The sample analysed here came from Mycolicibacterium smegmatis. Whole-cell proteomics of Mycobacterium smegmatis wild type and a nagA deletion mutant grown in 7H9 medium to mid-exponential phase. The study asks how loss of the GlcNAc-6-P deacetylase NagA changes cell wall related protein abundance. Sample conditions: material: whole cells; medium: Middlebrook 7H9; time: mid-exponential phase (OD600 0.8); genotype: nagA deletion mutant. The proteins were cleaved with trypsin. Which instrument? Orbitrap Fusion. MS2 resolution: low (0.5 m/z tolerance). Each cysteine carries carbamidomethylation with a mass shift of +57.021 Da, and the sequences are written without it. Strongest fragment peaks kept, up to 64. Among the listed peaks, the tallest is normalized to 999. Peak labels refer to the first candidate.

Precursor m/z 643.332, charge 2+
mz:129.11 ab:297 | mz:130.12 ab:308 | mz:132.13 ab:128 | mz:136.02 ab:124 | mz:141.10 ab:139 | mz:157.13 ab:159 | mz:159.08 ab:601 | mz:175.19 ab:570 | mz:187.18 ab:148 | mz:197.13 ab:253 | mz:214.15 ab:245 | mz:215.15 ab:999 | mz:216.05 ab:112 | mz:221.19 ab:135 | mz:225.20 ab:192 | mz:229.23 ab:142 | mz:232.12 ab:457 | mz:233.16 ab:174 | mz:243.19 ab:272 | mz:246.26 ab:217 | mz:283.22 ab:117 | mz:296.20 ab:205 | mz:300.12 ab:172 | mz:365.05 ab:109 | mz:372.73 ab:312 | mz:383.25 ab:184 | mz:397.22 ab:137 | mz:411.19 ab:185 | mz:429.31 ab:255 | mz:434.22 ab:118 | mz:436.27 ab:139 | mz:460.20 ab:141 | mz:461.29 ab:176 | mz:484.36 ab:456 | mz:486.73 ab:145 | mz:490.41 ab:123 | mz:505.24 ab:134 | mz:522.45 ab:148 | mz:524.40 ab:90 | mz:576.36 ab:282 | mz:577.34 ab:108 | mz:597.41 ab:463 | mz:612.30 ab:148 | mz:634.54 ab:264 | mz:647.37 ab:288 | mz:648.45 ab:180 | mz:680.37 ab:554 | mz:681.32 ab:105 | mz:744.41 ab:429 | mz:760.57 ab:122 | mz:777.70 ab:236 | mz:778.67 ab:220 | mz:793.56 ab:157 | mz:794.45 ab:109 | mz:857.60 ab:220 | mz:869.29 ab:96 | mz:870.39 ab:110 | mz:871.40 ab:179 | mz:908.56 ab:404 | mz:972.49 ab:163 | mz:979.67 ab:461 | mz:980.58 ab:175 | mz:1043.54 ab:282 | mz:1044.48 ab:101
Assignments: 175.19 y_1 +R; 246.26 y_2 +A; 383.25 y_3 +H; 484.36 y_4 +T; 597.41 y_5 +L; 744.41 y_6 +M(ox); 372.73 y_6++; 857.60 y_7 +I; 972.49 y_8 +D; 1043.54 y_9 +A; 522.45 y_9++; 243.19 b_2 +EL; 429.31 b_4 +AD; 157.13 y_1-H2O; 229.23 y_2-NH3; 225.20 b_2-H2O; 296.20 b_3-H2O; 411.19 b_4-H2O; 524.40 b_5-H2O; 215.15 a_2; 634.54 precursor-H2O++; 1044.48 y_9 13C
Ranking:
* ELADIM(ox)LTHAR [confident]
Chemical formula: C54H92N16O18S
Monoisotopic mass: 1284.6496 Da
Matched intensity: 42%
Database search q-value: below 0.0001
Protein: Anthranilate phosphoribosyltransferase (trpD, A0R048)
Position in protein: 75-85
Organism: Mycolicibacterium smegmatis
Residues whose order the peaks leave open: E1-L2